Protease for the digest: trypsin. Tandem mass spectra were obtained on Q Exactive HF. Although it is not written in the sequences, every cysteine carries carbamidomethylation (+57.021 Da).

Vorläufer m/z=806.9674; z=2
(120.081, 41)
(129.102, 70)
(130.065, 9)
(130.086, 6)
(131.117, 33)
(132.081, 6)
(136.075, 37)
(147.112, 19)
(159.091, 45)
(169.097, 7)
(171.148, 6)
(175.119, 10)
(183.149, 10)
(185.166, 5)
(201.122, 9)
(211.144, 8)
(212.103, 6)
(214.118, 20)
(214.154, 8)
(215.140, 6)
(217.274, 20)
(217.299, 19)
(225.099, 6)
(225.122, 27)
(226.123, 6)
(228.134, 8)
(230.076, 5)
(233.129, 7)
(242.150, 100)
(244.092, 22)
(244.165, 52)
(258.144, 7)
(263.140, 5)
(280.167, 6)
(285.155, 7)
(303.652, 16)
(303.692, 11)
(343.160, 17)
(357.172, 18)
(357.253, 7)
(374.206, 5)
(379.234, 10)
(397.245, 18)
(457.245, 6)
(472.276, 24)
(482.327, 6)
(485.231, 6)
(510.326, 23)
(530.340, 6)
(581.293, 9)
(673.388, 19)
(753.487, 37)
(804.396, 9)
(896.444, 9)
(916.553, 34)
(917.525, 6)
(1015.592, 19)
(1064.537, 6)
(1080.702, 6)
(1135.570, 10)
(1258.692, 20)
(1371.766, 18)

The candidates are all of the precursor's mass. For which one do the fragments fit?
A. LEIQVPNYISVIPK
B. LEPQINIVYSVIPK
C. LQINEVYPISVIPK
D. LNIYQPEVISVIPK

C. Matched b and y ions by option: 3 for A, 3 for B, 8 for C and 4 for D.

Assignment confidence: 0.99
Annotation:
  147.11 y1+
  244.17 y2+
  357.25 y3+
  753.49 y7+
  916.55 y8+
  1258.69 y11+
  1371.77 y12+
  242.15 b2+
  129.10 y1-H2O+
  130.09 y1-NH3+
  225.12 b2-NH3+
  581.29 b5-NH3+
  214.15 a2+
  343.16 internal-NEV
  374.21 internal-YPI
  397.25 internal-PISV
  485.23 internal-QINE
  510.33 internal-PISVI
  136.08 imm Y